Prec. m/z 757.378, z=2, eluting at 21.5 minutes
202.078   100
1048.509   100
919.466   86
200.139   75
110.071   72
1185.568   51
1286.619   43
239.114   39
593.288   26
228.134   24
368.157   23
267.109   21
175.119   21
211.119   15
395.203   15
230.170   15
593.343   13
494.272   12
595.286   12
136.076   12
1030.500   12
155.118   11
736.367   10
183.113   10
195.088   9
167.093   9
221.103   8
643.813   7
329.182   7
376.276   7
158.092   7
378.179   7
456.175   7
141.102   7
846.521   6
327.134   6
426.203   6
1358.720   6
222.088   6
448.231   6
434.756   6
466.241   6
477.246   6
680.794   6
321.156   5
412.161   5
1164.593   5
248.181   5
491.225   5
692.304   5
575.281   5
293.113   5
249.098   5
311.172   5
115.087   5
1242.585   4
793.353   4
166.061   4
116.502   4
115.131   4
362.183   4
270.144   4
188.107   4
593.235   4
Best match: NITHEYYVVGYR (prob. 0.99)
Formula: C70H100N18O20 | Monoisotopic mass: 1512.7361 Da | Explained intensity: 74% | Backbone bonds with an ion: 8 of 11 | Residues whose order the peaks leave open: N1-I2, G10-Y11
Fragment annotation: immonium H 110.071; immonium Y 136.076; y1-NH3 158.092; y1 175.119; a2 200.139; internal TH-CO 211.119; internal TH-H2O 221.103; b2 228.134; internal TH 239.114; internal HE-H2O 249.098; internal HE 267.109; internal EY 293.113; b3-H2O 311.172; y2-NH3 321.156; internal YY 327.134; b3 329.182; internal THE 368.157; y3-NH3 378.179; y3 395.203; internal YYV 426.203; b4-H2O 448.231; internal EYY 456.175; b4 466.241; y4-NH3 477.246; y4 494.272; internal HEYY 593.235; y9++ 593.288; y5 593.343; b5 595.286; y10++ 643.813; y7 919.466; y8-H2O 1030.500; y8 1048.509; y9 1185.568; y10 1286.619

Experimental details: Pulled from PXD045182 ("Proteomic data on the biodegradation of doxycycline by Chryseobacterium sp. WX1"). The sample was taken from Chryseobacterium sp. P567. Recorded for this sample: strain: WX1; material: cells; time: 24 h; medium: doxycycline degradation medium. The protease used was trypsin. The measurements used Orbitrap Exploris 480 as the mass spectrometer and HCD for fragmentation.